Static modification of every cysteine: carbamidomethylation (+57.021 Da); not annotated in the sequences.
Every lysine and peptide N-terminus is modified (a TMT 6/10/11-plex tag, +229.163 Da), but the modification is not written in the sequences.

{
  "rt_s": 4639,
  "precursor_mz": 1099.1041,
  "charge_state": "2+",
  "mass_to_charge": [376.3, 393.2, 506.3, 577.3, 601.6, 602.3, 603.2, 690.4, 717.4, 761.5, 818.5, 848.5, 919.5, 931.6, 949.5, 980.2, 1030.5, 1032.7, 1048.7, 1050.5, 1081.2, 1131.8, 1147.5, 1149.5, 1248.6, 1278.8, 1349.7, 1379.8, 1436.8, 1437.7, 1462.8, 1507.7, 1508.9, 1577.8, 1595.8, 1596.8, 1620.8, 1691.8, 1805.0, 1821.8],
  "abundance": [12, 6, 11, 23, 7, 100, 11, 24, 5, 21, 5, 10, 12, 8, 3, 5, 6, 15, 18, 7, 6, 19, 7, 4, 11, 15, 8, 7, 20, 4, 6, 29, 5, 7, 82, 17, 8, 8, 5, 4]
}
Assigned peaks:
y1+ 376.3
y3+ 602.3
y4+ 717.4
y5+ 818.5
y6+ 919.5
y7+ 1048.7
y8+ 1147.5
y9+ 1248.6
y10+ 1349.7
y11+ 1436.8
y12+ 1507.7
y13+ 1620.8
y14+ 1691.8
y15+ 1805.0
b1+ 393.2
b2+ 506.3
b3+ 577.3
b4+ 690.4
b5+ 761.5
b6+ 848.5
b7+ 949.5
b8+ 1050.5
b9+ 1149.5
b10+ 1278.8
b11+ 1379.8
b13+ 1595.8
b15+ 1821.8
y7-H2O+ 1030.5
b7-H2O+ 931.6
b8-H2O+ 1032.7
b9-H2O+ 1131.8
b12-H2O+ 1462.8
b13-H2O+ 1577.8
y3+ isotope 603.2
y11+ isotope 1437.7
y12+ isotope 1508.9
b13+ isotope 1596.8
Proposed sequence: YIAIASTTVETTDPEK
ID confidence: confident, 99%
PTMs: only the fixed ones | Elemental formula: C92[13C]8H163N19[15N]2O33 | Calculated mass: 2196.1931 Da | Precursor error: +0.2 ppm | Intensity explained: 97% | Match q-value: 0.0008 | Protein: Rab GDP dissociation inhibitor alpha (GDI1, P31150) | Location: 349-364 | Observed mass: 2196.194 Da

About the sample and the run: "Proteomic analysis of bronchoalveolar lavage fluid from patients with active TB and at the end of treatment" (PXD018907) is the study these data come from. Sample source (organism): Homo sapiens. The digest was prepared with trypsin. Peptides were fragmented with CID and the spectra were recorded on Orbitrap Fusion Lumos. Fragments were measured at unit resolution, so match them within 0.5 m/z.